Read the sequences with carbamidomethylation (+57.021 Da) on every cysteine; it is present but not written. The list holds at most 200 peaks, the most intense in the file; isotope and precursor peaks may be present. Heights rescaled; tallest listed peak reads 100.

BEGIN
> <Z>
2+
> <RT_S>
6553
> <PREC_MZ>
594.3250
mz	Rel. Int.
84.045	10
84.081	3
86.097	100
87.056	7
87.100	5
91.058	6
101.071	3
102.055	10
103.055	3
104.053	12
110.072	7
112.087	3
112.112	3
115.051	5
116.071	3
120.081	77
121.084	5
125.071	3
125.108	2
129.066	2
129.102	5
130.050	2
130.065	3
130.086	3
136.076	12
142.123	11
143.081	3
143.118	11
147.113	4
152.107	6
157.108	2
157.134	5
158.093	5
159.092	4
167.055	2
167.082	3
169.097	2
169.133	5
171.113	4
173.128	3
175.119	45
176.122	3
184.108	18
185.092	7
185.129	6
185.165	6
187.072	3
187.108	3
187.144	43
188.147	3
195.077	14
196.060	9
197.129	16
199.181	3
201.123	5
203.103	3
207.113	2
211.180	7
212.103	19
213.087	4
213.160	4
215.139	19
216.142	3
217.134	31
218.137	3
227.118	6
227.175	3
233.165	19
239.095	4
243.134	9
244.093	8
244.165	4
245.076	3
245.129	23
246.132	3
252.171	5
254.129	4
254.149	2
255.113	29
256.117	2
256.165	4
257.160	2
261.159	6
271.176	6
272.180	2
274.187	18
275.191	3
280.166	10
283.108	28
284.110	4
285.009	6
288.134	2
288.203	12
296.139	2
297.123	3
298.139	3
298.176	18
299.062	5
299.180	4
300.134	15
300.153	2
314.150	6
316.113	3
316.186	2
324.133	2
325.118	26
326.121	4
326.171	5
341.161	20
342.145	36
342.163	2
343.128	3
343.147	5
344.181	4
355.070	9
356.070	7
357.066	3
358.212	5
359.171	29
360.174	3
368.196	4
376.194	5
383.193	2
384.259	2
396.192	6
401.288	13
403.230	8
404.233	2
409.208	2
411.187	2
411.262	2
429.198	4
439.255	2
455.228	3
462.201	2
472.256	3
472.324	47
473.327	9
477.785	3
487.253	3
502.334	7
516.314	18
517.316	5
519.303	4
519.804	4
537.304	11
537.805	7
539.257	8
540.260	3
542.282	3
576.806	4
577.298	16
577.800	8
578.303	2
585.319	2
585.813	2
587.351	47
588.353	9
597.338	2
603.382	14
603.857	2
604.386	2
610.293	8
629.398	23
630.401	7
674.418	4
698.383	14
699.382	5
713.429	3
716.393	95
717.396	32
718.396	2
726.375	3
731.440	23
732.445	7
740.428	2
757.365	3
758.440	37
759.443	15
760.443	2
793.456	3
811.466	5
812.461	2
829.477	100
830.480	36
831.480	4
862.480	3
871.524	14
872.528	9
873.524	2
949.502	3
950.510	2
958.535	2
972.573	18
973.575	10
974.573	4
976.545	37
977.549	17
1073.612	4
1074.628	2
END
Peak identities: 84.045 imm E-H2O, 86.097 imm L/I, 87.056 a1, 87.100 imm L/I iso1, 102.055 imm E, 112.087 imm R-NH3, 120.081 imm F, 121.084 imm F iso1, 157.108 y1-H2O, 157.134 int. AL-CO, 158.093 y1-NH3, 175.119 y1, 176.122 y1 iso1, 184.108 a2, 185.129 int. AL, 187.072 int. DA, 195.077 b2-NH3, 199.181 int. LL-CO, 212.103 b2, 215.139 int. LE-CO, 216.142 int. LE-CO iso1, 217.134 int. PF-CO, 218.137 int. PF-CO iso1, 227.175 int. LL, 233.165 int. FL-CO, 243.134 int. LE, 245.076 int. ED, 245.129 int. PF, 246.132 int. PF iso1, 261.159 int. FL, 271.176 y2-NH3, 272.180 y2-NH3 iso1, 288.203 y2, 300.153 int. DAL, 316.113 int. EDA, 341.161 b3-H2O, 342.145 b3-NH3, 342.163 b3-H2O iso1, 343.147 b3-NH3 iso1, 358.212 int. PFL, 359.171 b3, 360.174 b3 iso1, 384.259 y3-NH3, 401.288 y3, 429.198 int. LEDA, 455.228 b4-NH3, 472.256 b4, 472.324 y4, 473.327 y4 iso1, 487.253 int. PFLE, 537.304 y9(2+), 537.805 y9(2+) iso1, 585.319 precursor-H2O(2+), 585.813 precursor-NH3(2+), 587.351 y5, 588.353 y5 iso1, 698.383 y6-H2O, 699.382 y6-H2O iso1, 716.393 y6, 717.396 y6 iso1, 718.396 y6 iso2, 811.466 y7-H2O, 829.477 y7, 830.480 y7 iso1, 831.480 y7 iso2, 958.535 y8-H2O, 976.545 y8, 977.549 y8 iso1
Top hit: NPFLEDALLR
Assignment confidence: very high
Mods: none
Molecular formula: C54H86N14O16
Monoisotopic mass: 1186.6346 Da
Share of listed intensity explained: 56%
Bonds covered: 9 of 9
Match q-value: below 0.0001
Order taken from the database: none

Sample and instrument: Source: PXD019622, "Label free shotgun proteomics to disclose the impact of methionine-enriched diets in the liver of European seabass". The sample was obtained from Dicentrarchus labrax. Sample details: material: liver; time: 85 days of feeding. Digestion protease: trypsin. Data acquired on Q Exactive.